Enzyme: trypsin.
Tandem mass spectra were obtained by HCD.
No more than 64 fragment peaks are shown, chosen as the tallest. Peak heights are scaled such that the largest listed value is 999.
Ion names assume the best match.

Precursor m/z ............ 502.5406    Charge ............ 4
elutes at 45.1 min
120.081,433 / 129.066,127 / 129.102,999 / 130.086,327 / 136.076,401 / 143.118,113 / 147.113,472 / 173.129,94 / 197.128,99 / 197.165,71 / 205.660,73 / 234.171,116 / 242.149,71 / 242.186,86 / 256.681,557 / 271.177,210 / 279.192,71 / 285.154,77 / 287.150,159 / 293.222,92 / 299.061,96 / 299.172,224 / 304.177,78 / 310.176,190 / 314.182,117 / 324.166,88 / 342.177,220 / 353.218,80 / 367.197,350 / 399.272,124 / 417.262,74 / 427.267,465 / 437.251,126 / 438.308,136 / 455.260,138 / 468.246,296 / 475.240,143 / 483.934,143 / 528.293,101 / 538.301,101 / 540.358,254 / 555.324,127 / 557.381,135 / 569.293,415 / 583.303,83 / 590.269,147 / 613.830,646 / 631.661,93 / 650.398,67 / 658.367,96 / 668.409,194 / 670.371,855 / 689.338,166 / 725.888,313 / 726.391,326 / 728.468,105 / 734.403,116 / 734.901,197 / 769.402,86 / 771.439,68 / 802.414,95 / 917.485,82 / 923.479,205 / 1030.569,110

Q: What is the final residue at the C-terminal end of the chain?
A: Lysine, i.e. K.

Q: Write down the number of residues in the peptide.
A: It contains 19 residues.

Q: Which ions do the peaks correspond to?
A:
  147.113 y1
  310.176 y2
  367.197 y3
  468.246 y4
  569.293 y5
  923.479 y9
  613.830 y11^2+
  670.371 y12^2+
  734.403 y13^2+
  242.186 b2
  427.267 b5
  668.409 b7
  129.102 y1-H2O
  130.086 y1-NH3
  725.888 y13-NH3^2+
  353.218 b4-NH3
  650.398 b7-H2O
  399.272 a5
  129.066 int GA
  242.149 int LQ
  299.172 int GLQ
  304.177 int FR
  314.182 int KGAG
  417.262 int LFR
  120.081 imm F
  136.076 imm Y
  726.391 y13-NH3^2+ M+1
  734.901 y13^2+ M+1

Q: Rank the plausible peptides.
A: IKGAGLQLFRPSGITTGYK (confident, 99%)

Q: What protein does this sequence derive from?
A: Beta-1,4-galactosyltransferase 7 (B4GALT7, Q9UBV7), residues 235 to 253.

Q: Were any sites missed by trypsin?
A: Missed cleavages: 1; C-terminal to K2.